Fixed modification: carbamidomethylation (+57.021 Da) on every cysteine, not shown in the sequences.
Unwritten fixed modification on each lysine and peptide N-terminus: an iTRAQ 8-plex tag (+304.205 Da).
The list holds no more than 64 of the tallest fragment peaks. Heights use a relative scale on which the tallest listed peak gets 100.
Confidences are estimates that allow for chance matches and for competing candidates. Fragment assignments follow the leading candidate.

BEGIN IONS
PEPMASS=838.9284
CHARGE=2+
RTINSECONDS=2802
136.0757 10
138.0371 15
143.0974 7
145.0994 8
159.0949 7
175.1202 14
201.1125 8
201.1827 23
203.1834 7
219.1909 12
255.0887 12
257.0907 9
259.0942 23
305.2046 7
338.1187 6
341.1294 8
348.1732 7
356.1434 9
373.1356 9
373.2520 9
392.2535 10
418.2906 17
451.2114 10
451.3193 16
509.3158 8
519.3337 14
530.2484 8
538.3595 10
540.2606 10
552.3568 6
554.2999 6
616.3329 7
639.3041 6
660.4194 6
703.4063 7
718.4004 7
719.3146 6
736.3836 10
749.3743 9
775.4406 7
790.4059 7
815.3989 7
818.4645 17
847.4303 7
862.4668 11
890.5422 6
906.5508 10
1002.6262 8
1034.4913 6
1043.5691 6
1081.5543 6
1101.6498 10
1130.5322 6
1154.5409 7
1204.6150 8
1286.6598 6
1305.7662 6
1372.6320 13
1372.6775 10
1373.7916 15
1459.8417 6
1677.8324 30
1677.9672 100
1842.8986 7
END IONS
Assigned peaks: 136.0757 = Imm-Y; 175.1202 = y1; 749.3743 = y6; 815.3989 = b4; 862.4668 = y7; 1130.5322 = b7
Assignment: SYMEIMAMIQR
Match probability: 0.90
Close rivals: nothing close
Theoretical neutral mass: 1675.8403 Da
Precursor mass error: +1.2 ppm
Matched intensity: 8%
Cleavages seen: 4 of 10
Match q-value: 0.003
Measured neutral mass: 1675.842 Da
Order not fixed by the main ion series: S1-E4, M6-A7, M8-Q10

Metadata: Sample: Arachis hypogaea. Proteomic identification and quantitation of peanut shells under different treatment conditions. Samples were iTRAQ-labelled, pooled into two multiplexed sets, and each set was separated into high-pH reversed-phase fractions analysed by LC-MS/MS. Sample details: run type: fraction series; material: shell; extract: high-pH reversed-phase peptide fraction; itraq channels: mixed treatment conditions. Digestion of the proteins employed trypsin. Data were collected on TripleTOF 5600.